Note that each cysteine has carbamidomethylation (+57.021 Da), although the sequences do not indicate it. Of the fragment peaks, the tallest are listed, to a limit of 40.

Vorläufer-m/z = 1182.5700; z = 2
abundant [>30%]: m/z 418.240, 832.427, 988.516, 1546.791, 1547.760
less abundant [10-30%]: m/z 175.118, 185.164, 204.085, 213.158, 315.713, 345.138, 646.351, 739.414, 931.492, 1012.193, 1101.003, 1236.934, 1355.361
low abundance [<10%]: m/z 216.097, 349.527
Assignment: VASEQSSQPTCTVGVWIDVGSR as its M+1 isotope
ID confidence: 90%
Close rivals: none in contention
Mods: only the fixed ones
Calculated monoisotopic mass: 2362.1223 Da
Share of listed intensity explained: 47%
Bond coverage: 6 of 21
Source protein: Cytochrome b-c1 complex subunit 1, mitochondrial (UQCRC1, P31930)
Residues: 59-80
Protein's organism: Homo sapiens
Precursor neutral mass: 2363.125 Da (M+1 peak)
Fragment matches: 175.118 -> y1, 216.097 -> int. QS, 345.138 -> int. SEQ, 418.240 -> y4, 646.351 -> y6, 832.427 -> y7, 931.492 -> y8, 988.516 -> y9

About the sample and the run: Taxon: Homo sapiens. Experimental condition: material: colon mucosa biopsy (sigmoid); clinical group: healthy control; method: nanoLC C18, Q Exactive Plus, positive DDA, label-free. Proteins were subjected to digestion with trypsin. Note that fragmentation was by HCD.